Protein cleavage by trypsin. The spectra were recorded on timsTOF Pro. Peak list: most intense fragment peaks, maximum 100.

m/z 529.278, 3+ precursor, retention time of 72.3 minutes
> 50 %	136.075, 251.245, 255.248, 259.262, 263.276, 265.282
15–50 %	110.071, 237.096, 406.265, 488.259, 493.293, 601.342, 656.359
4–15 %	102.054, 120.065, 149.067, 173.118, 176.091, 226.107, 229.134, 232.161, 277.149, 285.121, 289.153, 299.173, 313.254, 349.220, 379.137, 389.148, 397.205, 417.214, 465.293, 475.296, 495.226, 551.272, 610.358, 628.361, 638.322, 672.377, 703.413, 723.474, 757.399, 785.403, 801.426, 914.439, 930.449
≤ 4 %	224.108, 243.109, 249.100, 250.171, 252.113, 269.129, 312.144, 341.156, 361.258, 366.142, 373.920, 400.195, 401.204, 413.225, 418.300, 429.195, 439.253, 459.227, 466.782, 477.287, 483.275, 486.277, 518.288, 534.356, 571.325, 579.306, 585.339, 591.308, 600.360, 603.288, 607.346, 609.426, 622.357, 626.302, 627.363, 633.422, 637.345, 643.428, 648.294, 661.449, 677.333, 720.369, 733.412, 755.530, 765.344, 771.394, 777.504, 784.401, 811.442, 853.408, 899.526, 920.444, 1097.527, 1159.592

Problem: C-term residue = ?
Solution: R (arginine).

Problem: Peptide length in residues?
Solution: Its length is 11 residues.

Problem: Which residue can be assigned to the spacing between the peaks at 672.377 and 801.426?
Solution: Spacing 129.049 -> glutamate (E), residue mass 129.043.

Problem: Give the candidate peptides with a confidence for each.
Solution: (tmtpro)-TSYEEALANQR
Match confidence: 99%
Other contenders: none close

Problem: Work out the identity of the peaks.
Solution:
417.214 → y3
488.259 → y4
601.342 → y5
672.377 → y6
801.426 → y7
930.449 → y8
406.265 → b1
493.293 → b2
656.359 → b3
785.403 → b4
914.439 → b5
400.195 → y3-NH3
784.401 → y7-NH3
465.293 → a2
628.361 → a3
299.173 → internal LAN
102.054 → imm. E
136.075 → imm. Y

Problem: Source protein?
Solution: Ribosome-binding protein 1 (Rrbp1, A0A9J7G634), residues 36 to 46; number of other genes with the same peptide: 2.

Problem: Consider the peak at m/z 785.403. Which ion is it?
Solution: Peak m/z 785.403 -> b4: the first 4 residues (TSYE), charge 1+.

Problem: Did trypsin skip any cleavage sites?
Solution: There are none.